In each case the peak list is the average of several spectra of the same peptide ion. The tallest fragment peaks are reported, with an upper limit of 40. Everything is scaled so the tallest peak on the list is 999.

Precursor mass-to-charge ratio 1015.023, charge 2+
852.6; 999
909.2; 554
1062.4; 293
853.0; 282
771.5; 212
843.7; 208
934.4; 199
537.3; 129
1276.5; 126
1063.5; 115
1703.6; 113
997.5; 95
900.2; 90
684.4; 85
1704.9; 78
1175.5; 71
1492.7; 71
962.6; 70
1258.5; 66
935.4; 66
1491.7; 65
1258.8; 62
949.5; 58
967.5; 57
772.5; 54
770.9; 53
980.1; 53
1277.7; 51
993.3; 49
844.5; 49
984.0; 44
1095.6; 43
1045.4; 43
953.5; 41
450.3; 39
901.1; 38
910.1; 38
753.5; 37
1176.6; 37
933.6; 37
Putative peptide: LVLPDSQTIQYSFSFQR
P(correct): 99%
Modified residues: none
Chemical formula: C93H141N23O28
Bonds covered: 11 of 16
Protein's organism: Schizosaccharomyces pombe
Residues whose order the peaks leave open: L1-V2, P4-D5, S6-Q7, F15-R17
Annotation:
450.3	y_3
537.3	y_4
684.4	y_5
771.5	y_6
934.4	y_7
1062.4	y_8
1175.5	y_9
1276.5	y_10
1491.7	y_12
1703.6	y_14
852.6	y_14^2
909.2	y_15^2
753.5	b_7
967.5	b_9
1095.6	b_10
1492.7	b_13
1045.4	y_8-17
900.2	y_15-18^2
949.5	b_9-18
772.5	y_6 isotope
935.4	y_7 isotope
1063.5	y_8 isotope
1176.6	y_9 isotope
1277.7	y_10 isotope

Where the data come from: The origin of the sample is Schizosaccharomyces pombe. Which fragmentation method? CID. Fragments were measured at unit resolution, so match them within 0.5 m/z.